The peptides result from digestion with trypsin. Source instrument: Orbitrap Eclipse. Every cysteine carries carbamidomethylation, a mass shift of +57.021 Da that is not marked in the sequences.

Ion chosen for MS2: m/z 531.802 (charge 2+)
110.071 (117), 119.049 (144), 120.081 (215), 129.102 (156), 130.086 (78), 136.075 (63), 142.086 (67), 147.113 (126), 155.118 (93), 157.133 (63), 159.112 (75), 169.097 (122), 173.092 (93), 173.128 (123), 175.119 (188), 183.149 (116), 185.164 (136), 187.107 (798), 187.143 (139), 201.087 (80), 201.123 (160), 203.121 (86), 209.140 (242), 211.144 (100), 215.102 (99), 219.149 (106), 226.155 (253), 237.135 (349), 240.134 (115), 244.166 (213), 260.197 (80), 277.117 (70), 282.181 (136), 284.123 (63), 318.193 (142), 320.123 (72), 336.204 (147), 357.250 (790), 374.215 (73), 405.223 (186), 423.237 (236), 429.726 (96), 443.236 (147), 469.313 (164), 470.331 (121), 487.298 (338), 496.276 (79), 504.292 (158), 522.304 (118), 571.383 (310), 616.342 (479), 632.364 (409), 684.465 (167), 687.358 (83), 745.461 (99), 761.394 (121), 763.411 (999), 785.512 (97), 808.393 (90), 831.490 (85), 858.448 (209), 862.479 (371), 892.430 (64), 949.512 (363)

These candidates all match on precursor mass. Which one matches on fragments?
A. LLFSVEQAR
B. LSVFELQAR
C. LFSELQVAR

Answer: B
b and y ions that find a matching peak: 3 for A, 8 for B and 2 for C.

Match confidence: confident
Assigned peaks: {"y6": 763.411, "y5": 616.342, "y7": 862.479, "y8": 949.512, "y4": 487.298, "immonium F": 120.081, "y1": 175.119, "b2": 201.123, "b3-H2O": 282.181, "a2": 173.128, "y3": 374.215}
Probably mixed in: HVVSVNGDTITLPLK, charge 3, m/z 531.64; its peaks: y1 147.113, b2 237.135, y2 260.197, b3 336.204, y3 357.250, b4 423.237, y4 470.331, b5 522.304, y5 571.383, y6 684.465, y7 785.512, b8 808.393